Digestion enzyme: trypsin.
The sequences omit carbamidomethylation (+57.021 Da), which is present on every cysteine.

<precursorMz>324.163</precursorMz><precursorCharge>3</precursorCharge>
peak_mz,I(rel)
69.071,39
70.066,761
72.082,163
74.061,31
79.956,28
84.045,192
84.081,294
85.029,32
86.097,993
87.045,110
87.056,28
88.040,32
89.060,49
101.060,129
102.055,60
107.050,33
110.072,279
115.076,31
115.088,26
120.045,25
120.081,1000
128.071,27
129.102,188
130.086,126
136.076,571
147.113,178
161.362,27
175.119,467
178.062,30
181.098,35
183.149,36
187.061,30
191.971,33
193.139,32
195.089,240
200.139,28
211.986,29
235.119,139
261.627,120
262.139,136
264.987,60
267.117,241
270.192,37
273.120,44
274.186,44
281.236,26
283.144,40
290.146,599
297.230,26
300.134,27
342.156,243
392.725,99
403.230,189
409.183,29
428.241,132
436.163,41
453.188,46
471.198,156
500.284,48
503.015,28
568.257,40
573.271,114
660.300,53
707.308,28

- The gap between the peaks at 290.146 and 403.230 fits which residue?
  It works out to 113.084, which fits leucine or isoleucine (L/I) (residue mass 113.084).

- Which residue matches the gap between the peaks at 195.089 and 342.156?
  Delta = 147.067; match: phenylalanine (F) (residue mass 147.068).

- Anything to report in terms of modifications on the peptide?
  Negative.

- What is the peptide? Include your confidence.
  GHFEPIDR, 99%

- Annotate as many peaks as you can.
  175.119 y1 | 290.146 y2 | 403.230 y3 | 500.284 y4 | 195.089 b2 | 342.156 b3 | 471.198 b4 | 568.257 b5 | 273.120 y2-17 | 453.188 b4-18 | 70.066 Imm-P | 84.045 Imm-E-18 | 86.097 Imm-L/I | 88.040 Imm-D | 102.055 Imm-E | 110.072 Imm-H | 120.081 Imm-F